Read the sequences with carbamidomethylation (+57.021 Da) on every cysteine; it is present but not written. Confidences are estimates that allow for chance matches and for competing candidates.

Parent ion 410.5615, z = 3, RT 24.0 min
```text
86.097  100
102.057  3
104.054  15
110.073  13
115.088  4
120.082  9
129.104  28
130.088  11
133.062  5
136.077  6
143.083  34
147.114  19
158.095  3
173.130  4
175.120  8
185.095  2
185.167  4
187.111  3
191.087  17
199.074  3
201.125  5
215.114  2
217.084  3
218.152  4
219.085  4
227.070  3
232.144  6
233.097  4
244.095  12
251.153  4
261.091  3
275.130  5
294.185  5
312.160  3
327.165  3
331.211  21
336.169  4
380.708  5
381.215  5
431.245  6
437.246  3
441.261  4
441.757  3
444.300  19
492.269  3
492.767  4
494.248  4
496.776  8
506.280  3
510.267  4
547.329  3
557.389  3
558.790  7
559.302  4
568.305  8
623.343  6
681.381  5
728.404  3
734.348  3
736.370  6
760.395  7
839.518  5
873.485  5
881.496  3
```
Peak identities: y1 at 147.114 | y2 at 218.152 | y3 at 381.215 | y5 at 623.343 | y6 at 760.395 | y6++ at 380.708 | y7 at 873.485 | y7++ at 437.246 | y9++ at 558.790 | y1-H2O at 129.104 | y1-NH3 at 130.088 | y8-H2O++ at 492.269 | y8-NH3++ at 492.767 | a2 at 201.125 | imm(L/I) at 86.097 | imm(E) at 102.057 | imm(H) at 110.073 | imm(Y) at 136.077
Peptide call: IDQLHLEYAK
Estimated confidence: secure
Mods: none
Formula: C56H88N14O17
Precursor error: +14.2 ppm
Intensity explained: 45%
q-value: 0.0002
Source protein: Alpha-actinin-4 (ACTN4, O43707)
Location: 526-535
Species: Homo sapiens
Cleavage: one end was not made by the enzyme

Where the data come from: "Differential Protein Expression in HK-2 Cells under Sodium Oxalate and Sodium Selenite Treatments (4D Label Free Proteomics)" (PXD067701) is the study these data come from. Derived from Homo sapiens. Urea lysis, FASP trypsin digestion; nanoLC (EASY nLC 1200, 30 cm C18, 150 min gradient) on Q Exactive HF-X, data-dependent acquisition, HCD top 60. The sample: strain: HK-2; material: cells. Digestion enzyme: trypsin. How were the ions fragmented? By HCD.